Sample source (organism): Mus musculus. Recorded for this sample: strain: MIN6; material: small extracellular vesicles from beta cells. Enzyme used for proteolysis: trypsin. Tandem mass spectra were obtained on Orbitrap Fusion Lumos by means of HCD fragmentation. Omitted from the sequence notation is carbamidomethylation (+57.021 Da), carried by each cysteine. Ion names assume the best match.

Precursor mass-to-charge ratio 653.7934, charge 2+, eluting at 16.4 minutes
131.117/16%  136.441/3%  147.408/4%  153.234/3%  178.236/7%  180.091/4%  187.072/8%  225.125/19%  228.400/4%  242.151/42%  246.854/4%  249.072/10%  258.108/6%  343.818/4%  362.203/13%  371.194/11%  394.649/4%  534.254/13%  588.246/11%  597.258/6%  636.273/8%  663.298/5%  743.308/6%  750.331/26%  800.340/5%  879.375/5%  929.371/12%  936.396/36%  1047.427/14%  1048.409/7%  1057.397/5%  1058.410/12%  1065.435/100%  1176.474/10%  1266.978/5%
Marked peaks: b2-NH3 at 225.125; b2 at 242.151; b3 at 371.194; y7 at 936.396; y8-H2O at 1047.427; y8-NH3 at 1048.409; y8 at 1065.435
Candidate peptides: {"QLECFHSEEK": "50%", "LQECFHSEEK": "5%"}
The peaks leave doubt about the order of one residue pair.
Neutral mass: 1305.572 Da